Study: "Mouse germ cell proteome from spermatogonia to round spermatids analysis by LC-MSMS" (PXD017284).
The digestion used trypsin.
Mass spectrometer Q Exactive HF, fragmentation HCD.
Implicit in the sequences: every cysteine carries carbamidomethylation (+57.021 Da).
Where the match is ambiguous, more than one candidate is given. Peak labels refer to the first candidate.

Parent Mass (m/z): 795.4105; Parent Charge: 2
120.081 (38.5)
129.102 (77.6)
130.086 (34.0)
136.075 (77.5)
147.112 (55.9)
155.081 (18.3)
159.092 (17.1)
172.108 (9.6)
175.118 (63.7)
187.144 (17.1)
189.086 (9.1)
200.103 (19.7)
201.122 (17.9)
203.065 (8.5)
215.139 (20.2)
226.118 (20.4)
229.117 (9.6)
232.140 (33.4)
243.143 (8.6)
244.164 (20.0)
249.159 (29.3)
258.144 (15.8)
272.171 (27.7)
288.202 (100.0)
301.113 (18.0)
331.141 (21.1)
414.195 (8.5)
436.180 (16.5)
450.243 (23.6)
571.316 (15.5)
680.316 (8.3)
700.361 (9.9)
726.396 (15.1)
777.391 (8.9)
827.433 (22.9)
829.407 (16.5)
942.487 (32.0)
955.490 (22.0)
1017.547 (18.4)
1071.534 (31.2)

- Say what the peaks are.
  136.075 [immonium Y]; 175.118 [y1]; 249.159 [a2]; 288.202 [y2]; 571.316 [y5]; 700.361 [y6]; 829.407 [y7]; 942.487 [y8]; 1071.534 [y9]

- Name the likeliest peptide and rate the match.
  #1 YLNKELEEAPDIR | firm

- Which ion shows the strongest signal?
  mz=288.202; ion=y2; description=the last 2 residues (IR), charge 1+

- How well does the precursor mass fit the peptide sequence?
  A theoretical m/z of 795.4121 puts the error at -2.0 ppm.